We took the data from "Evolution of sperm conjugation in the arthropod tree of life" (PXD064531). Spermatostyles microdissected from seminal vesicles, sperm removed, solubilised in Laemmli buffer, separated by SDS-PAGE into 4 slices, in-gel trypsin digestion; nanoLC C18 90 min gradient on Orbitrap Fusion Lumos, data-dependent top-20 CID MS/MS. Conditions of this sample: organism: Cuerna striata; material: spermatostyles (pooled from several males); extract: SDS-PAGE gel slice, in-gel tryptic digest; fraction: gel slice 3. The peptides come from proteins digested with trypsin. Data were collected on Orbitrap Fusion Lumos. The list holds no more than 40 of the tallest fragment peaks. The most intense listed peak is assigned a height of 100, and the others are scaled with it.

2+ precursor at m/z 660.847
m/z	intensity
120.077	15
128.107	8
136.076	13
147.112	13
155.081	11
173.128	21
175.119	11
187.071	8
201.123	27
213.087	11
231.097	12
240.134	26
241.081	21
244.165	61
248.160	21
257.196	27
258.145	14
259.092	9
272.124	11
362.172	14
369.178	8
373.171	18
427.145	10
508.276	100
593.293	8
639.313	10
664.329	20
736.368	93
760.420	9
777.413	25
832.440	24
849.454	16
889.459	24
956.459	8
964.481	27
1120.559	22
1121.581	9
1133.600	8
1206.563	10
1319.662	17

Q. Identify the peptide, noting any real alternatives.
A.
#1 VTGVDIPMPYTK, secure

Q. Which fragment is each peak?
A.
immonium Y: 136.076
y1: 147.112
a2: 173.128
b2: 201.123
b3-18: 240.134
y2: 248.160
b3: 258.145
int. GVD: 272.124
int. PYT: 362.172
int. TGVD: 373.171
y4: 508.276
y5: 639.313
y6: 736.368
y7: 849.454
y8: 964.481